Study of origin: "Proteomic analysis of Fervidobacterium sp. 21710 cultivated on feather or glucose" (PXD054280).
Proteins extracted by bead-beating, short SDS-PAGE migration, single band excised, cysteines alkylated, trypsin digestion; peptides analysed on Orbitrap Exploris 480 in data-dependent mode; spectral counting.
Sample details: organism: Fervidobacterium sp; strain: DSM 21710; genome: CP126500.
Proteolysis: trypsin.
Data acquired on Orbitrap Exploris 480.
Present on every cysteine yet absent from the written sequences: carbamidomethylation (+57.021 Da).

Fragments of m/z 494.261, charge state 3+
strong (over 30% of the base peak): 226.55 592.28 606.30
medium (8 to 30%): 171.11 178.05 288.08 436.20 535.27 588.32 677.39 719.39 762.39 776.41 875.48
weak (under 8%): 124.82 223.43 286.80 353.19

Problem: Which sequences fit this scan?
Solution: RTGYNIGLAVTCR - very high, 99%

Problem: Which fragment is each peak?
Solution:
436.20,y3+
535.27,y4+
606.30,y5+
719.39,y6+
776.41,y7+
592.28,b5+
353.19,b6++
762.39,b7+
875.48,b8+
171.11,internal IG

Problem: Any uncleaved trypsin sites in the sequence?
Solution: Uncut after R1; total 1.

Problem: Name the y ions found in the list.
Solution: y3, y4, y5, y6 and y7.